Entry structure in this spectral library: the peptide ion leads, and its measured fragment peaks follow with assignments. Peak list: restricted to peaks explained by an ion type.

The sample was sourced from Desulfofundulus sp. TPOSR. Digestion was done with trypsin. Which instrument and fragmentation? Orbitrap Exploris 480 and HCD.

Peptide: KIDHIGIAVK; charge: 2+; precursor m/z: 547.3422
101.108 : 78 = a1
110.072 : 40 = immonium H
129.103 : 999 = y1-H2O
130.087 : 263 = y1-NH3
147.113 : 521 = y1
214.193 : 30 = a2
224.177 : 38 = b2-H2O
225.162 : 23 = b2-NH3
228.172 : 30 = y2-H2O
242.151 : 67 = int(GIA)
242.188 : 64 = b2
246.182 : 192 = y2
253.094 : 71 = int(DH)
317.219 : 128 = y3
332.694 : 39 = b6²⁺
339.204 : 20 = b3-H2O
340.190 : 26 = b3-NH3
341.220 : 28 = int(GIAV)
355.238 : 26 = int(IGIA)
357.215 : 110 = b3
366.179 : 83 = int(IDH)
369.238 : 54 = y7²⁺
389.237 : 107 = b7²⁺
416.241 : 55 = b8-NH3²⁺
417.744 : 24 = y8-H2O²⁺
421.257 : 21 = int(HIGI)
423.200 : 40 = int(DHIG)
424.755 : 281 = b8²⁺
426.754 : 116 = y8²⁺
430.304 : 26 = y4
466.283 : 33 = a4
474.290 : 58 = b9²⁺
477.248 : 22 = b4-NH3
479.263 : 21 = int(IDHI)
483.293 : 131 = y9²⁺
487.326 : 245 = y5
494.273 : 107 = b4
538.834 : 243 = precursor-NH3²⁺
590.332 : 25 = b5-NH3
600.411 : 166 = y6
647.349 : 33 = b6-NH3
664.380 : 100 = b6
737.470 : 288 = y7
760.440 : 27 = b7-NH3
777.464 : 157 = b7
820.506 : 77 = a8
830.496 : 29 = b8-H2O
834.485 : 59 = y8-H2O
835.478 : 30 = y8-NH3
848.502 : 452 = b8
852.497 : 600 = y8
919.576 : 74 = a9
929.560 : 18 = b9-H2O
947.572 : 325 = b9
965.584 : 264 = y9
Probability: 99%

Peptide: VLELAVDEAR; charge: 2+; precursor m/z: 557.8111
102.055 : 25 = immonium E
143.118 : 22 = int(AV-CO)
158.094 : 13 = y1-NH3
171.113 : 11 = int(AV)
175.120 : 100 = y1
185.131 : 20 = int(LA)
185.165 : 700 = a2
187.108 : 24 = int(VD-CO)
213.160 : 505 = b2
215.103 : 21 = int(VD)
215.139 : 110 = int(LE-CO)
225.123 : 15 = int(LE-H2O)
229.128 : 15 = y2-NH3
243.135 : 130 = int(LE)
246.157 : 127 = y2
284.198 : 19 = int(LAV)
286.142 : 11 = int(AVD)
295.152 : 15 = y5²⁺
296.162 : 18 = int(ELA-H2O)
314.171 : 32 = int(ELA)
314.210 : 16 = a3
316.115 : 11 = int(DEA)
342.203 : 276 = b3
356.219 : 43 = int(LEL)
375.200 : 152 = y3
387.210 : 14 = y7²⁺
413.242 : 44 = int(ELAV)
455.286 : 27 = b4
490.227 : 253 = y4
526.325 : 19 = b5
572.266 : 10 = y5-NH3
589.296 : 398 = y5
643.304 : 16 = y6-NH3
660.333 : 769 = y6
773.417 : 628 = y7
884.446 : 106 = y8-H2O
902.461 : 999 = y8
1015.545 : 131 = y9
Probability: 99%